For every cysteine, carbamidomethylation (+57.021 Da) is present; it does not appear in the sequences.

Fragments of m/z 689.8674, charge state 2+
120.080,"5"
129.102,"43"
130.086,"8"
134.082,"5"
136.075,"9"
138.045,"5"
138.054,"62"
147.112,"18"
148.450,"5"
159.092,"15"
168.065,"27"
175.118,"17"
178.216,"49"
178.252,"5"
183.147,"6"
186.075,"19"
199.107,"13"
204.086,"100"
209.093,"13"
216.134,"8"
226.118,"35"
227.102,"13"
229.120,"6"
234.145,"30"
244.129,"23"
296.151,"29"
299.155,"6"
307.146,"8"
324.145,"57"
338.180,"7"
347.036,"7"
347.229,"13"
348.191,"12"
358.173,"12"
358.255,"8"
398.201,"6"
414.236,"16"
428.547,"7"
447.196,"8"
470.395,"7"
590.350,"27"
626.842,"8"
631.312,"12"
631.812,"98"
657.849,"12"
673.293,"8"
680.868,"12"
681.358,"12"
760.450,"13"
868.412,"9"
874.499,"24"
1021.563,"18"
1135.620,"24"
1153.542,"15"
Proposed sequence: DKNFNAVGSVLSK
How sure: confident
Modified residues: none
Molecular formula: C60H99N17O20
Calculated mass: 1377.7252 Da
Bonds covered: 8 of 12
Protein match: Vacuolar protein sorting-associated protein 33A (VPS33A, Q96AX1)
Species: Homo sapiens
Neutral mass: 1377.720 Da
Residues the ladder does not order: D1-K2, A6-V7, G8-V10
Identified fragments:
y(1)	147.112
y(2)	234.145
y(3)	347.229
y(6)	590.350
y(8)	760.450
y(9)	874.499
y(10)	1021.563
y(11)	1135.620
b(2)	244.129
b(3)	358.173
y(1)-H2O	129.102
y(1)-NH3	130.086
b(2)-H2O	226.118
b(2)-NH3	227.102
b(6)-NH3	673.293
a(2)	216.134
prec-H2O^2+	680.868
prec-NH3^2+	681.358
int(NFNA)	447.196
imm. F	120.080

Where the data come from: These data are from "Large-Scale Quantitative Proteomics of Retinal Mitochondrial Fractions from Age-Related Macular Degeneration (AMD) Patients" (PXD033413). Biological source: Homo sapiens. Digestion was done with trypsin. Instrument for these spectra: Orbitrap Fusion Lumos.